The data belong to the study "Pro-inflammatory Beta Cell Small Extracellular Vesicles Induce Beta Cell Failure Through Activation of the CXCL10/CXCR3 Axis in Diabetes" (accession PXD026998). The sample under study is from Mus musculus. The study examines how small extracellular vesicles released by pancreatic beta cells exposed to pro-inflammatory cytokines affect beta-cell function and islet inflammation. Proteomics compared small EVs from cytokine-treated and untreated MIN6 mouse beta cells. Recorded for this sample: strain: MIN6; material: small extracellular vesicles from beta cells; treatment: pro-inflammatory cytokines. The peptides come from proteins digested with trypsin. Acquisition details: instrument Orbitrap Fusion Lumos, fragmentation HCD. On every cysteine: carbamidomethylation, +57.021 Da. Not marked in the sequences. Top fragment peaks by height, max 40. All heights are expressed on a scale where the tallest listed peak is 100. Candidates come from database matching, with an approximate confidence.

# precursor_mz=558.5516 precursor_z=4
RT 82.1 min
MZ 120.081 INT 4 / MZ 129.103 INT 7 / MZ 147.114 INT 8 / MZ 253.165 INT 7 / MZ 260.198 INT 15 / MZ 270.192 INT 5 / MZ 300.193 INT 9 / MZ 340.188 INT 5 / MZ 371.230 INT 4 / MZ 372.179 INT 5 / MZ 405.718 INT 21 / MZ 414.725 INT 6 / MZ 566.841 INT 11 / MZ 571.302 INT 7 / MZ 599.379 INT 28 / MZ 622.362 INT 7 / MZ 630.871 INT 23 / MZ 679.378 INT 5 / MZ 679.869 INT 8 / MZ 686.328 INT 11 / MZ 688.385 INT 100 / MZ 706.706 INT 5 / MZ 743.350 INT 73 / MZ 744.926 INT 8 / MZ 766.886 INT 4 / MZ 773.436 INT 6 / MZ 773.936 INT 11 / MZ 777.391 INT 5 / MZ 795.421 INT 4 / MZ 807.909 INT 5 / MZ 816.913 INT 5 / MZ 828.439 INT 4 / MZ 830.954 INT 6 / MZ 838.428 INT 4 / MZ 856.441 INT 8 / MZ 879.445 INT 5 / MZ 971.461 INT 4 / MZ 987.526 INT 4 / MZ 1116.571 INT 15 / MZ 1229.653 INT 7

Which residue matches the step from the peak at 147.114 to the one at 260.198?
The spacing comes out at 113.084. That corresponds to leucine or isoleucine (L/I), residue mass 113.084.

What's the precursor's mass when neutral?
2230.177 Da, calculated as (m/z − 1.00728) × 4.

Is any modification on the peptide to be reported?
No modification to report.

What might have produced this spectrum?
IRWDDGLDQYRLTPLELK (confidence 99%)

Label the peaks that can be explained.
y1-H2O 129.103, y1 147.114, b2-NH3 253.165, y2 260.198, b2 270.192, y5²⁺ 300.193, int(PLE) 340.188, y3-H2O 371.230, b6²⁺ 372.179, y9²⁺ 566.841, b4 571.302, y5 599.379, y10-NH3²⁺ 622.362, y10²⁺ 630.871, y11-H2O²⁺ 679.378, y11-NH3²⁺ 679.869, b5 686.328, y11²⁺ 688.385, y17³⁺ 706.706, b6 743.350, y12²⁺ 744.926, y13²⁺ 773.436, y13²⁺ isotope 773.936, b13-H2O²⁺ 807.909, b13²⁺ 816.913, a7 828.439, y14²⁺ 830.954, b7-H2O 838.428, b7 856.441, b8 971.461

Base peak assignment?
The ion y11²⁺ accounts for m/z 688.385: the last 11 residues (DQYRLTPLELK), charge 2+.